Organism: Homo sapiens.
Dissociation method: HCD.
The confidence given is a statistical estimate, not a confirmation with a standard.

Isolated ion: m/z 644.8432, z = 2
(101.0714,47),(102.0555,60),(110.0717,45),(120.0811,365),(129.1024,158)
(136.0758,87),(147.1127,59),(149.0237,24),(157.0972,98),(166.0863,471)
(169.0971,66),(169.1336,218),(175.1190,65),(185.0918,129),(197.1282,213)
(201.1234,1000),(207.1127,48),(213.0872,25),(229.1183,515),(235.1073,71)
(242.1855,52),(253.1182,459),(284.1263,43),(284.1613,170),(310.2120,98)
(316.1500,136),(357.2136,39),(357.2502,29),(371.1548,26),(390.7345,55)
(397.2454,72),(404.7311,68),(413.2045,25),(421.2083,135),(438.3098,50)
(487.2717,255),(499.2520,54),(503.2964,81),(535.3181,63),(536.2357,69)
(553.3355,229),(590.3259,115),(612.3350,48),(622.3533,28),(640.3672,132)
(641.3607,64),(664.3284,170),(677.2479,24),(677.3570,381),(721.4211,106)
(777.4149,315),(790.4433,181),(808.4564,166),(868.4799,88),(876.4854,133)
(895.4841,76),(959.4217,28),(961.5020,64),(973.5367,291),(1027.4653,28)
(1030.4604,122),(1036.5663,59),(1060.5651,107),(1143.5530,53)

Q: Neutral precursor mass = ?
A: It is 1287.672 Da, since (m/z − 1.00728) × 2 gives that value.

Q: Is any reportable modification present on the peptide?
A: No, none to report.

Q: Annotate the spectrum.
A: 166.0863 y1 +F, 253.1182 y2 +S, 421.2083 y4 +PA, 536.2357 y5 +D, 664.3284 y6 +K, 777.4149 y7 +L, 876.4854 y8 +V, 973.5367 y9 +P, 487.2717 y9++, 1060.5651 y10 +S, 229.1183 b2 +DI, 316.1500 b3 +S, 413.2045 b4 +P, 868.4799 b8, 1036.5663 b10 +PA, 235.1073 y2-H2O, 201.1234 a2, 157.0972 SP-CO internal, 169.0971 PA internal, 169.1336 PV-CO internal, 185.0918 SP internal, 197.1282 PV internal, 213.0872 DP internal, 242.1855 LK internal, 284.1263 DPA internal, 284.1613 SPV internal, 310.2120 PVL internal, 357.2136 LKD internal, 371.1548 DPAS internal, 397.2454 ISPV internal, 438.3098 PVLK internal, 553.3355 PVLKD internal, 120.0811 immonium F

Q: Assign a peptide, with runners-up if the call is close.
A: DISPVLKDPASF
Match confidence: 0.99

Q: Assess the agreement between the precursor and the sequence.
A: The m/z should be 644.8428 in theory, so the error is +0.6 ppm.

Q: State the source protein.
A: Adenine phosphoribosyltransferase (APRT, P07741), residues 28 to 39.